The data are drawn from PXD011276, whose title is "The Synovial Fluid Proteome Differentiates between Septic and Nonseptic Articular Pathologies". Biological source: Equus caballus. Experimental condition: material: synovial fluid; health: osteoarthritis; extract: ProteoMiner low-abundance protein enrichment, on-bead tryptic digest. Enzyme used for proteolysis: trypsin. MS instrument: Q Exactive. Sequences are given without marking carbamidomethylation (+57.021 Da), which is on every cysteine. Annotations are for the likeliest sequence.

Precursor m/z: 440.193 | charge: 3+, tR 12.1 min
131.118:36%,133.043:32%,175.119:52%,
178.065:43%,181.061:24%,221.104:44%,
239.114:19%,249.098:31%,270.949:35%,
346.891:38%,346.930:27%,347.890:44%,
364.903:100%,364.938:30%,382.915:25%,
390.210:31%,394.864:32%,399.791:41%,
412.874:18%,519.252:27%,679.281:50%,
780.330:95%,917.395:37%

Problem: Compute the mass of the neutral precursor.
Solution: Evaluating 3 × (m/z − 1.00728) gives 1317.557 Da.

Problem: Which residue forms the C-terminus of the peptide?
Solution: R = arginine.

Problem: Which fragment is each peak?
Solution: 175.119 y1 +R, 390.210 y3 +NT, 519.252 y4 +E, 679.281 y5 +C, 780.330 y6 +T, 917.395 y7 +H, 133.043 C(cam) immonium

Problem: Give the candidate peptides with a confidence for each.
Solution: LCQHTCENTR - very high